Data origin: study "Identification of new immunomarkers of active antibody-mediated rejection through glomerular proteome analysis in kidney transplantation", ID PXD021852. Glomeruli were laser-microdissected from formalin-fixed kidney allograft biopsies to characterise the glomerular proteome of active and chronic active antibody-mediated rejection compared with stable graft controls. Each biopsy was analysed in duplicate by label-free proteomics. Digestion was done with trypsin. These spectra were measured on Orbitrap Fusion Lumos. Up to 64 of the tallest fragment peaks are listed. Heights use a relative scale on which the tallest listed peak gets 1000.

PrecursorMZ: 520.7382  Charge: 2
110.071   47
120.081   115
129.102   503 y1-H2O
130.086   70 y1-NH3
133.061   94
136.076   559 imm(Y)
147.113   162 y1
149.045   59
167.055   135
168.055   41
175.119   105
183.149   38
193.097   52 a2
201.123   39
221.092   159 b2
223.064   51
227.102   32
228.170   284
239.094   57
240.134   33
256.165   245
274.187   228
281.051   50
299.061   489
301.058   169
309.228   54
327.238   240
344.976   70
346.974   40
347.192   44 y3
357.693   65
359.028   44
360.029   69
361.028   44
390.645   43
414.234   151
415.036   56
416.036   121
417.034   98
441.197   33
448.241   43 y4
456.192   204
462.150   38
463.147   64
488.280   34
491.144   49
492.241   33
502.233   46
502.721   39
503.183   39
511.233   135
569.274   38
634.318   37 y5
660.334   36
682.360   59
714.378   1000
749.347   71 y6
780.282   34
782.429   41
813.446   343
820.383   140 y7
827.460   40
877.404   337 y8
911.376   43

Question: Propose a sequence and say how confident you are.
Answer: {"YGAS(fo)WTAEK": "90%"}